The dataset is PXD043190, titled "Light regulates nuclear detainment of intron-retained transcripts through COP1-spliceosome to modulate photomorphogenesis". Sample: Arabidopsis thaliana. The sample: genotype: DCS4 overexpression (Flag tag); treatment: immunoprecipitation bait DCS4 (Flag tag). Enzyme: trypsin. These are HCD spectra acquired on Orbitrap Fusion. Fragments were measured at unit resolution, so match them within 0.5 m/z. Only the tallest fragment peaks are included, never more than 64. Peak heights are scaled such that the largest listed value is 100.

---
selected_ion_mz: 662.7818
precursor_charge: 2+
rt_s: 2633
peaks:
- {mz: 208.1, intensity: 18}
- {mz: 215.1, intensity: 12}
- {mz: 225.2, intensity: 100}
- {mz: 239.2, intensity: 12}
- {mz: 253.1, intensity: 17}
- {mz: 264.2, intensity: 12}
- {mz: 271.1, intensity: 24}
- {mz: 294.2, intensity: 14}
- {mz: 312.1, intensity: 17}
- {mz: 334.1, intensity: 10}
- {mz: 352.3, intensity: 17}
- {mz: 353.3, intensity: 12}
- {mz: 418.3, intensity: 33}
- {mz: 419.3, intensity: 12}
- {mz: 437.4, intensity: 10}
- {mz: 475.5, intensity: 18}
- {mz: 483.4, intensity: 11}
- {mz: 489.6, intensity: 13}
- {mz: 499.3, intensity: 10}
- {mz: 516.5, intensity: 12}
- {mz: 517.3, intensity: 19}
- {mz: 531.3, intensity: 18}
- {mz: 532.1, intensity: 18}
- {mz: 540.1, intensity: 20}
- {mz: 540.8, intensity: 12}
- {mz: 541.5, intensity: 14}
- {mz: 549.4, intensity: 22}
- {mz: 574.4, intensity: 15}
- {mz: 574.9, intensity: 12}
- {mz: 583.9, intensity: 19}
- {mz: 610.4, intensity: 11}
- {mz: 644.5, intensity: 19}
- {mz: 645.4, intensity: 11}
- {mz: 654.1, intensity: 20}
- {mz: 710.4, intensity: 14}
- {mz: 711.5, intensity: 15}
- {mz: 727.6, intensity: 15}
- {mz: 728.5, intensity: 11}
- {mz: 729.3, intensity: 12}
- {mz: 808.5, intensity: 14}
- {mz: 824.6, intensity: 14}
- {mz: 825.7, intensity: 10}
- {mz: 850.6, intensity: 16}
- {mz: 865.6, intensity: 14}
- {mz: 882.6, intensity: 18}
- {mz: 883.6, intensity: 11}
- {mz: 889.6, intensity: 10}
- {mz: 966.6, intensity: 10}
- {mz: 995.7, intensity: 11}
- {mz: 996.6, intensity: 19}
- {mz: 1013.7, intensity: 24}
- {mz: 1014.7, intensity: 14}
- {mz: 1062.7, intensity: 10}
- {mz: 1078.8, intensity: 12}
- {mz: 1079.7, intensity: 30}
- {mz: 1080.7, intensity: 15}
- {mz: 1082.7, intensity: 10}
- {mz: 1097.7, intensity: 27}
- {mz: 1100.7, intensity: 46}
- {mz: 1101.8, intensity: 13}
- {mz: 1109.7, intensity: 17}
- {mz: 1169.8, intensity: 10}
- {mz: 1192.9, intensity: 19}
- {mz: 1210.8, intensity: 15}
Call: SHSYGEFVFDH
Match probability: 0.99
Modifications: none; Monoisotopic mass: 1323.5520 Da; Error: -2.2 ppm; Precursor neutral mass: 1323.549 Da; Specificity: one end was not made by the enzyme; Order taken from the database: S1-H2, G5-F7, D10-H11
Fragment assignments: 225.2 [b2], 271.1 [y2], 294.2 [b3-H2O], 312.1 [b3], 418.3 [y3], 419.3 [y3 isotope], 475.5 [b4], 517.3 [y4], 654.1 [precursor-H2O²⁺], 808.5 [b7], 850.6 [y7], 1013.7 [y8], 1014.7 [y8 isotope], 1100.7 [y9], 1101.8 [y9 isotope]